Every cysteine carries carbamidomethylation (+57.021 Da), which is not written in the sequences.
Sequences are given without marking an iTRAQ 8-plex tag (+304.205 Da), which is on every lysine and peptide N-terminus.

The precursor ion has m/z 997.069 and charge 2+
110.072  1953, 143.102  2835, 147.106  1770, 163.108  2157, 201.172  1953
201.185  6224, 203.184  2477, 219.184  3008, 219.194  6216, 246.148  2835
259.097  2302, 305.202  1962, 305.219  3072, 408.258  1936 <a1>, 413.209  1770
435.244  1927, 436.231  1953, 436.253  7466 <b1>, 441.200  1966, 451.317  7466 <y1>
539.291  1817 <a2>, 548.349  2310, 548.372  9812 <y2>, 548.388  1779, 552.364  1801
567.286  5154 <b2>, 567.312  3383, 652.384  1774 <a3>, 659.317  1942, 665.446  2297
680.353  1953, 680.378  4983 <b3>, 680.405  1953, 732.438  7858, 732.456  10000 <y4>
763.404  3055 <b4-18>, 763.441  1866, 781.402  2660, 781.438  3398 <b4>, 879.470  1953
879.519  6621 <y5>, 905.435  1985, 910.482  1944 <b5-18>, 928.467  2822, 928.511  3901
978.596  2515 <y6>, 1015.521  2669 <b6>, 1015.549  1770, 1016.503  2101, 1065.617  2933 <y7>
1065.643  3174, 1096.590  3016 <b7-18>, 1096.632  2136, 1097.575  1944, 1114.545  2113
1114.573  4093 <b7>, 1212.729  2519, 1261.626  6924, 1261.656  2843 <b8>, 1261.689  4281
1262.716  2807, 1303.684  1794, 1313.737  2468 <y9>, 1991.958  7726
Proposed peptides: {"MMLTFSVFPSPK": "99%"}
Chemical formula: C79[13C]14H149N19[15N]2O22S2
Calculated mass: 1992.1038 Da
Intensity explained: 41%
Bond coverage: 10 of 11
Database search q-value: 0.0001
Precursor neutral mass: 1992.123 Da

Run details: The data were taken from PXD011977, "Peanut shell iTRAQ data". The sample was obtained from Arachis hypogaea. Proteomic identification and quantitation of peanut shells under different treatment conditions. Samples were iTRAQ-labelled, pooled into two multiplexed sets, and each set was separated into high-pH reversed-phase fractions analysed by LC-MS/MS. Conditions of this sample: run type: fraction series; material: shell; extract: high-pH reversed-phase peptide fraction; itraq channels: mixed treatment conditions. Digestion protease: trypsin. Instrument used: TripleTOF 5600.